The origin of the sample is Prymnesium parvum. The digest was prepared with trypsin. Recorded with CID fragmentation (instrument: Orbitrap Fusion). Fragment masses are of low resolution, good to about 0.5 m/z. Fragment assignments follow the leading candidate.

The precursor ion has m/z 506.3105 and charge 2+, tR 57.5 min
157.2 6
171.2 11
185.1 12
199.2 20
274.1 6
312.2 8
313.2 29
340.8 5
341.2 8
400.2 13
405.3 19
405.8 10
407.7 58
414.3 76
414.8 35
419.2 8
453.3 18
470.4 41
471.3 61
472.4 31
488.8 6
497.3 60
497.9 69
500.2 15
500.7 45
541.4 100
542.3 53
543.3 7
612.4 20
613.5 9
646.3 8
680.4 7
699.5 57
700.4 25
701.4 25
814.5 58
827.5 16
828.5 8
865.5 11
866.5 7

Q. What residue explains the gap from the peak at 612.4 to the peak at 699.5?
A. The gap comes to 87.1. The residue that fits is serine (S), residue mass 87.0.

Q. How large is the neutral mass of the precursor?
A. Using (m/z − 1.00728) × 2, the mass is 1010.606 Da.

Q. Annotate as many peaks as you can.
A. 470.4 = y4, 541.4 = y5, 612.4 = y6, 699.5 = y7, 827.5 = y8, 414.3 = y8++, 185.1 = b2, 313.2 = b3, 400.2 = b4, 865.5 = b9, 341.2 = y7-H2O++, 405.3 = y8-H2O++, 157.2 = a2, 453.3 = b5-H2O or y4-NH3, 497.3 = parent-H2O++, 613.5 = y6 M+1, 700.4 = y7 M+1, 828.5 = y8 M+1, 866.5 = b9 M+1

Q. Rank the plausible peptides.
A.
- ALQSAAPLLK: very high

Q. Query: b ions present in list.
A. b2, b3, b4 and b9.

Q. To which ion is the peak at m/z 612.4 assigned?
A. m/z 612.4 is labelled y6, which refers to the last 6 residues (AAPLLK), charge 1+.

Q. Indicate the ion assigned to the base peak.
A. Assignment for m/z 541.4: y5, i.e. the last 5 residues (APLLK), charge 1+.